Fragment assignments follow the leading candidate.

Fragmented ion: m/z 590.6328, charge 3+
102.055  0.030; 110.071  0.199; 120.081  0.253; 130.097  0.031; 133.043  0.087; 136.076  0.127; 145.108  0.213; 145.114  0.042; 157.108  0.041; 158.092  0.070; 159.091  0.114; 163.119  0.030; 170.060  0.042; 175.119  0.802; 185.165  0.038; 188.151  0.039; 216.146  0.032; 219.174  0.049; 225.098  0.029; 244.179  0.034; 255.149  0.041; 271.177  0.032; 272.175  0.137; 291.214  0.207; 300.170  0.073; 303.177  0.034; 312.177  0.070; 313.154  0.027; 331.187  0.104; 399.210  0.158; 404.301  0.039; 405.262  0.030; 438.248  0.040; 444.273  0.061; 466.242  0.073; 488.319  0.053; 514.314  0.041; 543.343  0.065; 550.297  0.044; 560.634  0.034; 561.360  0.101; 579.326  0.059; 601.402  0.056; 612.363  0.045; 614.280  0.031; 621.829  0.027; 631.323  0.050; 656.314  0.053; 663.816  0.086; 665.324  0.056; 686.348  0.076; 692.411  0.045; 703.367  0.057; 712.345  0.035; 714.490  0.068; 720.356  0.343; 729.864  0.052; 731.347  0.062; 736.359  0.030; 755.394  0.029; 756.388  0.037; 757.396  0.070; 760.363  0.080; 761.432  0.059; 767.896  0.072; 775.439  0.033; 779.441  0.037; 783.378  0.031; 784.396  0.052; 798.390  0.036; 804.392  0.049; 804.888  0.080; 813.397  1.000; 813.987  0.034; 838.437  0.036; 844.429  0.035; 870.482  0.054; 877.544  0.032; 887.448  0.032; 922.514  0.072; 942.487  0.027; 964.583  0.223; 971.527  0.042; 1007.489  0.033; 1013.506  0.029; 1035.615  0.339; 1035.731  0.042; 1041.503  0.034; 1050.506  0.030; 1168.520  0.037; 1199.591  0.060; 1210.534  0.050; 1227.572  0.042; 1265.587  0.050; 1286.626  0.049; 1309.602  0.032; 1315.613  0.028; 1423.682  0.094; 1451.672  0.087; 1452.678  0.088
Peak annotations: Imm-H = 110.07 | Imm-C(cam) = 133.04 | Imm-Y = 136.08 | intact tag = 145.11 | y1-H2O = 157.11 | y1-NH3 = 158.09 | Imm-W = 159.09 | y1 = 175.12 | y2 = 312.18 | b1 = 331.19 | y3 = 399.21 | b2 = 444.27 | b3 = 543.34 | y9++ = 614.28 | y10++ = 663.82 | b4 = 703.37 | y11++ = 720.36 | b11++ = 798.39 | y8-NH3 = 1050.51 | y9-NH3 = 1210.53 | y10-NH3 = 1309.60
Best hit: [+144.1021]-WLVC[+57.0215]YLLQESHR, carrying a sodium ion in place of a proton (+21.982 Da) at an undetermined site
Match probability: 0.90
Protein: Peroxisomal acyl-coenzyme A oxidase 3 (Acox3, Q9EPL9) | Location: 520-531 | Neutral mass: 1768.877 Da

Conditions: Organism(s): Mus musculus. Sample details: material: sperm; itraq mix: Cmtm4 knockout and wild type. The digestion used trypsin. Spectra from Q Exactive.